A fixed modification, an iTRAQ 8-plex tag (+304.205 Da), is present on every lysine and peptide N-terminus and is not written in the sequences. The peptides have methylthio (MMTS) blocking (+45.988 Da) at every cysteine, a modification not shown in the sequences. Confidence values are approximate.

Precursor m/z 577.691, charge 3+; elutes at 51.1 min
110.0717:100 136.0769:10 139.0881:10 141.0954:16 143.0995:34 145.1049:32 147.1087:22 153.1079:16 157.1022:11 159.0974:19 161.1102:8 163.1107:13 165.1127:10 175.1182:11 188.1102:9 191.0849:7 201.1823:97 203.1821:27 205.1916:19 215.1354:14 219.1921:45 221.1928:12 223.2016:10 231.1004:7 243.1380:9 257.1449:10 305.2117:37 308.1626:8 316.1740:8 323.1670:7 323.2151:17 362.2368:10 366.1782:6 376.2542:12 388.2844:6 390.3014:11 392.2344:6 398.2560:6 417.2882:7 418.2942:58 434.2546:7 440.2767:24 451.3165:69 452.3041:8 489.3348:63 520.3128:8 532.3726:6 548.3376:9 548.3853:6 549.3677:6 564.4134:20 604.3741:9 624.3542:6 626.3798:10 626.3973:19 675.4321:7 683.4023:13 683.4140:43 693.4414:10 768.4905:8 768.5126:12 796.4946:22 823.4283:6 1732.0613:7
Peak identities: 451.3165 is y1 | 564.4134 is y2 | 693.4414 is y3 | 418.2942 is b1 | 489.3348 is b2 | 626.3973 is b3 | 683.4140 is b4 | 796.4946 is b5 | 675.4321 is y3-H2O | 390.3014 is a1 | 110.0717 is imm. H | 305.2117 is intact tag
Peptide call: LAHGLLEELK (99%)
Formula: C65[13C]14H135N19[15N]2O21 | Calculated mass: 1730.0552 Da | Intensity explained: 39% | Backbone bonds with an ion: 8 of 9 | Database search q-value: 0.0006 | Source protein: Stalled ribosome sensor GCN1 (GCN1, Q92616)

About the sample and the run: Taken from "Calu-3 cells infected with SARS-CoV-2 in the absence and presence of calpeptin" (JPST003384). The sample derives from Homo sapiens. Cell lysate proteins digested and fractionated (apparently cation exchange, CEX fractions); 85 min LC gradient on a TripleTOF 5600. The sample: strain: Calu-3; material: cells. The digestion used trypsin. The mass spectrometer was TripleTOF 5600.